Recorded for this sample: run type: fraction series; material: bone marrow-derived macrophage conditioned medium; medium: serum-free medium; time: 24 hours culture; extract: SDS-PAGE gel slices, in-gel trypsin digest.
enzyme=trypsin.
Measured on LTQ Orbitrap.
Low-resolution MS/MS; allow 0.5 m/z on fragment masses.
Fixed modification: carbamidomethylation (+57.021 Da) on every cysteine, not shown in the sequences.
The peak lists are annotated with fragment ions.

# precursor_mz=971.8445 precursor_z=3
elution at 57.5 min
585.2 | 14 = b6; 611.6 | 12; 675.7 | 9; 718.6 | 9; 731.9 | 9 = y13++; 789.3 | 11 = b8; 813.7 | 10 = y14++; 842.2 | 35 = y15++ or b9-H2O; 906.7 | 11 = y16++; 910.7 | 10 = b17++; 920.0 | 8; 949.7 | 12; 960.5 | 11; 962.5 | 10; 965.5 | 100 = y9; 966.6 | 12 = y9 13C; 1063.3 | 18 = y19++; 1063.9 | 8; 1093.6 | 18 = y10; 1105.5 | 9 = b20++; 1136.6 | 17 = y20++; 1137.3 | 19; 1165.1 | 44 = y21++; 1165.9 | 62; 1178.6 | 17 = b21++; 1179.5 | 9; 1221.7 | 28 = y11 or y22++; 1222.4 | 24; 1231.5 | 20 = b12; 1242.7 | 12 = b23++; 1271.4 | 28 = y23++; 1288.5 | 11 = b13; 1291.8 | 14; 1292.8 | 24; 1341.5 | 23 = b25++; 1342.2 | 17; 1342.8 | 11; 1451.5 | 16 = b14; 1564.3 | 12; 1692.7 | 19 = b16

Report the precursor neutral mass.
M = (m/z − 1.00728) × 3 = 2912.512 Da.

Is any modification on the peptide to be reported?
No, nothing to report.

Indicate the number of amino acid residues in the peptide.
27 residues in total.

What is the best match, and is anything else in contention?
ASDVVLGFAELEGYLQKQPYFGAVVGR (99%)